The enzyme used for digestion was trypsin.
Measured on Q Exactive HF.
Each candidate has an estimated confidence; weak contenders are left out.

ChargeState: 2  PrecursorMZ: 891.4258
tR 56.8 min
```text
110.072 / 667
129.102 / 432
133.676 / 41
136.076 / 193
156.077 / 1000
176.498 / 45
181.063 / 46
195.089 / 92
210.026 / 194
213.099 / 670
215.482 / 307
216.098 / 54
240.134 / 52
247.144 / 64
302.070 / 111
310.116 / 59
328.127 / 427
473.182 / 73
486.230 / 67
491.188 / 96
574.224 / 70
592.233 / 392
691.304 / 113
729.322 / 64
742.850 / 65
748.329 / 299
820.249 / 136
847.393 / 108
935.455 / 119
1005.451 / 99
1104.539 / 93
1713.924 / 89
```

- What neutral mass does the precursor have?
  Result 1780.837 Da; calc: (m/z − 1.00728) × 2.

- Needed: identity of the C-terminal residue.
  Histidine, H.

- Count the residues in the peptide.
  17 residues in total.

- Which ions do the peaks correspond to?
  156.077 [y1]; 213.099 [y2]; 328.127 [y3]; 491.188 [y4]; 592.233 [y5]; 691.304 [y6]; 748.329 [y7]; 847.393 [y8]; 1005.451 [y10]; 1104.539 [y11]; 935.455 [b9]; 195.089 [y2-H2O]; 310.116 [y3-H2O]; 473.182 [y4-H2O]; 574.224 [y5-H2O]; 216.098 [SQ internal]; 110.072 [immonium H]; 136.076 [immonium Y]

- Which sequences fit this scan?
  KYSQGNVSAVGVTYDGH 99%

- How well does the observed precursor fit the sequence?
  The calculated m/z equals 891.4263; accordingly, the error equals -0.5 ppm.

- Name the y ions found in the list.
  y1, y2, y3, y4, y5, y6, y7, y8, y10 and y11.

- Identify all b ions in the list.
  b9.